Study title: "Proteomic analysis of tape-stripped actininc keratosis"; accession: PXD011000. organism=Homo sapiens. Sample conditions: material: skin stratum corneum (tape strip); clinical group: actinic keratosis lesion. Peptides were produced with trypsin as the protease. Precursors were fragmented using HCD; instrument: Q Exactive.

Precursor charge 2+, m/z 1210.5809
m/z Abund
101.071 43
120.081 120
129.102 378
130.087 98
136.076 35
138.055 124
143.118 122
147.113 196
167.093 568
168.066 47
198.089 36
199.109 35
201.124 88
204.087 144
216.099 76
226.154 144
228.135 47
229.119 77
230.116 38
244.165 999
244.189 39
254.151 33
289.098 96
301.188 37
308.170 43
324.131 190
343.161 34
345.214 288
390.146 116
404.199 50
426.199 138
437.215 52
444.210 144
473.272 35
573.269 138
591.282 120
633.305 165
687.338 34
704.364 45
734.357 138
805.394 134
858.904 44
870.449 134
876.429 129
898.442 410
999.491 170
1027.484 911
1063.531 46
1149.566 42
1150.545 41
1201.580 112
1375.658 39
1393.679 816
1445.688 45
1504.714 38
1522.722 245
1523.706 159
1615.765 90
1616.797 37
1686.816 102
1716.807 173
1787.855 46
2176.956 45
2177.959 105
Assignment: DLNTFLH[Carbamidomethyl]EPFSSVAATC[Carbamidomethyl]QTPK
Match probability: 90%
Theoretical neutral mass: 2419.1478 Da
Precursor error: -0.2 ppm
Intensity explained: 83%
Bonds covered: 17 of 20
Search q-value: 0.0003
Protein's organism: Homo sapiens
Observed mass: 2419.147 Da
Stretches of unproven order: D1-L2, P9-F10
Annotated peaks: 101.071 [immonium Q], 120.081 [immonium F], 129.102 [y1-H2O], 130.087 [y1-NH3], 147.113 [y1], 198.089 [internal-NT-H2O], 199.109 [internal-TP], 201.124 [a2], 216.099 [internal-NT], 226.154 [y2-H2O], 228.135 [internal-LN], 229.119 [b2], 230.116 [internal-QT], 244.165 [y2], 289.098 [internal-C[Carbamidomethyl]Q], 308.170 [internal-LH[Carbamidomethyl]], 324.131 [internal-H[Carbamidomethyl]E], 343.161 [b3], 345.214 [y3], 390.146 [internal-TC[Carbamidomethyl]Q], 426.199 [b4-H2O], 437.215 [internal-LH[Carbamidomethyl]E], 444.210 [b4], 473.272 [y4], 573.269 [b5-H2O], 591.282 [b5], 633.305 [y5], 687.338 [b6-NH3], 704.364 [b6], 734.357 [y6], 805.394 [y7], 858.904 [y15^2], 870.449 [a7], 876.429 [y8], 898.442 [b7], 999.491 [a8], 1027.484 [b8], 1149.566 [y11], 1201.580 [prec-H2O^2], 1375.658 [y13-H2O], 1393.679 [y13], 1445.688 [b12], 1504.714 [y14-H2O], 1522.722 [y14], 1615.765 [b14], 1686.816 [b15], 1716.807 [y15], 1787.855 [b16]